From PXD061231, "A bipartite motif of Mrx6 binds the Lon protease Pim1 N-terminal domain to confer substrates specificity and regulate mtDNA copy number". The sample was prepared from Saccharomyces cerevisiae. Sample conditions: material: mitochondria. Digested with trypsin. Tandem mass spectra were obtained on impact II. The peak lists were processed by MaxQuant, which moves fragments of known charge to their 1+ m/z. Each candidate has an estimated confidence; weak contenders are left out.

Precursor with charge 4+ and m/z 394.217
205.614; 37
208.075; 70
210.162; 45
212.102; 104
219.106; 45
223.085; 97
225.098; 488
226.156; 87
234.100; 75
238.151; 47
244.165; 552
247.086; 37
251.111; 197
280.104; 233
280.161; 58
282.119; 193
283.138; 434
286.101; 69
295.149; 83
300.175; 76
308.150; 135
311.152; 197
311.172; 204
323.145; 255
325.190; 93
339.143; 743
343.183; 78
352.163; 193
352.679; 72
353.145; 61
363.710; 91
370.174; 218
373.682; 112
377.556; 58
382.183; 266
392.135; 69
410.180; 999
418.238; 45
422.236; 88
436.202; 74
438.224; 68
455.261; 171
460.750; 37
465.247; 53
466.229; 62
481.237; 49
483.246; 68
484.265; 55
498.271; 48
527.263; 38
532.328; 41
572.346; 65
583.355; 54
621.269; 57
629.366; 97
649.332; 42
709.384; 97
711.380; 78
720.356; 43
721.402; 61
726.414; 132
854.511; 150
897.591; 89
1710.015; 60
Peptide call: SHGGAPNVKPGQSLPK, probability 0.99
Bond coverage: 10 of 15
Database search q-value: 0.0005
Source protein: C-1-tetrahydrofolate synthase, mitochondrial (MIS1, P09440)
Position in protein: 747-762
Species: Saccharomyces cerevisiae
Measured neutral mass: 1572.839 Da
Stretches of unproven order: S1-H2, P6-N7, Q12-L14, P15-K16
Marked peaks: PN internal 212.10, b2 225.10, y2-H2O 226.16, y2 244.17, b3 282.12, APN internal 283.14, PNV internal 311.17, HGGA internal 323.15, b4 339.14, b8-NH3++ 352.16, y7++ 363.71, PGQS internal 370.17, a5 382.18, b5 410.18, y5 572.35, b7 621.27, y6 629.37, y7-NH3 709.38, b8 720.36, y7 726.41, y8 854.51